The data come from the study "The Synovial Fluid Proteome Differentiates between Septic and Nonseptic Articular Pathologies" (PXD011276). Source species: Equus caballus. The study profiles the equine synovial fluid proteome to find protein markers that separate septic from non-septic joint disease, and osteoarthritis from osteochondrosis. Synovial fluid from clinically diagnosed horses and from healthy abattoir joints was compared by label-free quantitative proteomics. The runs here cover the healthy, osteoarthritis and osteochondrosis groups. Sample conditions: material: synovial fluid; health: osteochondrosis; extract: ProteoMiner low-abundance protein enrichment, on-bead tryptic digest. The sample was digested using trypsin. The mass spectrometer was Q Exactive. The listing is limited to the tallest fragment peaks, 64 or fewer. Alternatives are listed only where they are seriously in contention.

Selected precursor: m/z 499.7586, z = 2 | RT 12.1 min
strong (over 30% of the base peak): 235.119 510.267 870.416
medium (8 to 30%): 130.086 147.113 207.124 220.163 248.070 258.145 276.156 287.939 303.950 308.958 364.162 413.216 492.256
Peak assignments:
m/z 147.113: y1
m/z 276.156: y2
m/z 413.216: y3
m/z 510.267: y4
m/z 870.416: y7
m/z 130.086: y1-NH3
m/z 258.145: y2-H2O
m/z 492.256: y4-H2O
m/z 207.124: int PH-CO
m/z 235.119: int PH
m/z 248.070: int SC[Carbamidomethyl]
m/z 364.162: int PHE
Shortlist:
1. KSC[Carbamidomethyl]IPHEK: 99%
Modified residues: carbamidomethylation on C3 | Elemental formula: C42H71N13O13S | Precursor mass error: +1.1 ppm | Bond coverage: 5 of 7 | Protein: Vitamin K-dependent protein Z (PROZ, F6SR87) | Residues: 162-169 | Measured neutral mass: 997.503 Da